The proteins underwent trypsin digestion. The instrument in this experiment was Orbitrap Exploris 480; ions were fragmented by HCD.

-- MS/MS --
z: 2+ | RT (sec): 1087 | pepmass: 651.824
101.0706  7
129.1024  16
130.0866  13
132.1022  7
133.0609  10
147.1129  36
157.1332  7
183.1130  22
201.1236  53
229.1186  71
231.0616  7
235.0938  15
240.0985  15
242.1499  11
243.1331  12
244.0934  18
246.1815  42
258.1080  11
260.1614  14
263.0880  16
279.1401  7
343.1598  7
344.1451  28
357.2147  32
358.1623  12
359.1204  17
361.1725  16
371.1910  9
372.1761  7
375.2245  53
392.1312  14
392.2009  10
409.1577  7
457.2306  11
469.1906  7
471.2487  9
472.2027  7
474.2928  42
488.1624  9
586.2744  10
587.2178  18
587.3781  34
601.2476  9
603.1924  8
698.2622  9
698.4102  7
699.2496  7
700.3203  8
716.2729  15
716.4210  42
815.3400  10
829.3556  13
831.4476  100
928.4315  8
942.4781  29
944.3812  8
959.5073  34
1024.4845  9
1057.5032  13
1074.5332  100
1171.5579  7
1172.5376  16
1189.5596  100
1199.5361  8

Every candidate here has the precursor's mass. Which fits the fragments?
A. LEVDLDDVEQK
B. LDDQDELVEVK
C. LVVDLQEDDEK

B, which is LDDQDELVEVK. How many b and y ions does each candidate match? 4 for A, 16 for B and 2 for C.

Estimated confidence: confident, 99%
Assigned peaks: 147.1129 -> y1, 246.1815 -> y2, 375.2245 -> y3, 474.2928 -> y4, 587.3781 -> y5, 716.4210 -> y6, 831.4476 -> y7, 959.5073 -> y8, 1074.5332 -> y9, 1189.5596 -> y10, 229.1186 -> b2, 344.1451 -> b3, 472.2027 -> b4, 716.2729 -> b6, 829.3556 -> b7, 928.4315 -> b8, 129.1024 -> y1-H2O, 130.0866 -> y1-NH3, 357.2147 -> y3-H2O, 698.4102 -> y6-H2O, 942.4781 -> y8-NH3, 471.2487 -> y8-H2O++, 1057.5032 -> y9-NH3, 1171.5579 -> y10-H2O, 1172.5376 -> y10-NH3, 586.2744 -> y10-H2O++, 698.2622 -> b6-H2O, 699.2496 -> b6-NH3, 201.1236 -> a2, 231.0616 -> DD internal, 243.1331 -> EL internal, 244.0934 -> DQ internal, 358.1623 -> DEL internal, 359.1204 -> DDQ internal, 457.2306 -> DELV internal, 488.1624 -> DQDE internal, 101.0706 -> Q immonium